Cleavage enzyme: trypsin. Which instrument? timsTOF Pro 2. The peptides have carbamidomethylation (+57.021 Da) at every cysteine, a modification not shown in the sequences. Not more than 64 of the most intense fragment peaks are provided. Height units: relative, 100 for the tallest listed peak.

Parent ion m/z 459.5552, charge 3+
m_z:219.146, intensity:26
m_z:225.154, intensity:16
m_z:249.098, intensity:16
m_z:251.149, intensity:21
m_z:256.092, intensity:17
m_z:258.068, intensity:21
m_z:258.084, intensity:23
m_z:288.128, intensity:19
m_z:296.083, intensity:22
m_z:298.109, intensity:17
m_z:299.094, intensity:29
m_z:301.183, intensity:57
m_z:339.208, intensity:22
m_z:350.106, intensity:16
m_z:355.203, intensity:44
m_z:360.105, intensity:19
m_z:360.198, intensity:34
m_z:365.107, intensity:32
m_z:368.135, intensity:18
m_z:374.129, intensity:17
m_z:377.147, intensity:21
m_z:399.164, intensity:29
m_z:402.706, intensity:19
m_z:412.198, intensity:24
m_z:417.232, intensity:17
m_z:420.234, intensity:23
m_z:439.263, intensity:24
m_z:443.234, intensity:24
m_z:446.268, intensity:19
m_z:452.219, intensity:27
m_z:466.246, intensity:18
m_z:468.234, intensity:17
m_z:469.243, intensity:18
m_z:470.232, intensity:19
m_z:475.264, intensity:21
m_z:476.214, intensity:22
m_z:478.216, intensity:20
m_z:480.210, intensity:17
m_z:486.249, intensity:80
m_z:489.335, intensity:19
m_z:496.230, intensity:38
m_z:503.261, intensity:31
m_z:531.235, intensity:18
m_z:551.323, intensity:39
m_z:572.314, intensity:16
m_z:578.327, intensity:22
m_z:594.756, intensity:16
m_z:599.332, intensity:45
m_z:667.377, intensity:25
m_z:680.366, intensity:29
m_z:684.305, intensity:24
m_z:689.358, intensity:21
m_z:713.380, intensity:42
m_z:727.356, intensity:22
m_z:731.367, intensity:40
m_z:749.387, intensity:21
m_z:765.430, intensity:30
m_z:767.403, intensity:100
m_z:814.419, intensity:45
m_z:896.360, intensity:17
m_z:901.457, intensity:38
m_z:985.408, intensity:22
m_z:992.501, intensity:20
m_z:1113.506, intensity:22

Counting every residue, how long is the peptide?
Residue count: 12.

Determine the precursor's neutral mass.
1375.644 Da, found by subtracting 1.00728 from the m/z and multiplying the difference by 3.

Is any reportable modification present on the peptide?
Negative.

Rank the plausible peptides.
VFNDSTNIMHAK
Chance of being right: 99%

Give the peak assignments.
a2 = 219.146; y3 = 355.203; int FND = 377.147; y4-H2O = 468.234; b4 = 476.214; y4 = 486.249; int NIMH = 496.230; y5 = 599.332; y6 = 713.380; y7 = 814.419; y8 = 901.457; y10-NH3 = 1113.506

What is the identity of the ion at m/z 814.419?
The signal at m/z 814.419 corresponds to y7, namely the last 7 residues (TNIMHAK), charge 1+.

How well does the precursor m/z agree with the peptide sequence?
The m/z calculates to 459.5591, so the error is -8.5 ppm.